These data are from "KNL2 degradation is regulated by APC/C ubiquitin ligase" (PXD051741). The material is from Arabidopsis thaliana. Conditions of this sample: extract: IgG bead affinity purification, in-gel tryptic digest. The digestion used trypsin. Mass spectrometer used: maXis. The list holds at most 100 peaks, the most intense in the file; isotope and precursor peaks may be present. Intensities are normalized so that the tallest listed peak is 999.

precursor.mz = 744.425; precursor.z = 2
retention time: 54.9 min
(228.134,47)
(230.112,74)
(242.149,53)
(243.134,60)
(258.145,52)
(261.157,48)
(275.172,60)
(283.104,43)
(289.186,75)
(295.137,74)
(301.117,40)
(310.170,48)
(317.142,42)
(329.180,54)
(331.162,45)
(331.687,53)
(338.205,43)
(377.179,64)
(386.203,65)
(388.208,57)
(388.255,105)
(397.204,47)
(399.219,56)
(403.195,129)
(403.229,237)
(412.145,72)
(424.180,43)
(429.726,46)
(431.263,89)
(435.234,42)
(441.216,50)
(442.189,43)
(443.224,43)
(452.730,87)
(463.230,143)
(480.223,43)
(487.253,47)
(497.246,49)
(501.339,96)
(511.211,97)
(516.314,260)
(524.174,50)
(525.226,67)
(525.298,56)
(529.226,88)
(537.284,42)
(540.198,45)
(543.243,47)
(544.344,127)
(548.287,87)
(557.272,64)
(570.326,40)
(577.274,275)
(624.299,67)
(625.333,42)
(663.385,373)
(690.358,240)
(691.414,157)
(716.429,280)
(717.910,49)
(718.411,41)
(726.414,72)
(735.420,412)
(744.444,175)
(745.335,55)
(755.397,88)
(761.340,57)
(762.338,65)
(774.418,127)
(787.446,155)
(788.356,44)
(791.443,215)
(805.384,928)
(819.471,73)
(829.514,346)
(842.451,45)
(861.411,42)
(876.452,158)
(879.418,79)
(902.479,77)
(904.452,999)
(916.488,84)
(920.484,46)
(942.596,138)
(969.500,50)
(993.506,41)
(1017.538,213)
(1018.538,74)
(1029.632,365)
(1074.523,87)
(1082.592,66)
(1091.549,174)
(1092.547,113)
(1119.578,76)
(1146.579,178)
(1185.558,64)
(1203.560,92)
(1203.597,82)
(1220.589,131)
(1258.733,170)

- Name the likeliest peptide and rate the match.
  QTTQSLLSQLLQK
Reliability: very strong

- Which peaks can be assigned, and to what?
  275.172 [y2 +QK], 388.255 [y3 +L], 501.339 [y4 +L], 716.429 [y6 +SQ], 829.514 [y7 +L], 942.596 [y8 +L], 1029.632 [y9 +S], 1258.733 [y11 +TQ], 230.112 [b2 +QT], 331.162 [b3 +T], 258.145 [y2-NH3], 442.189 [b4-NH3], 529.226 [b5-NH3], 755.397 [b7-NH3], 969.500 [b9-H2O], 1082.592 [b10-H2O], 735.420 [parent-H2O 2+], 317.142 [internal TQS], 329.180 [internal QSL]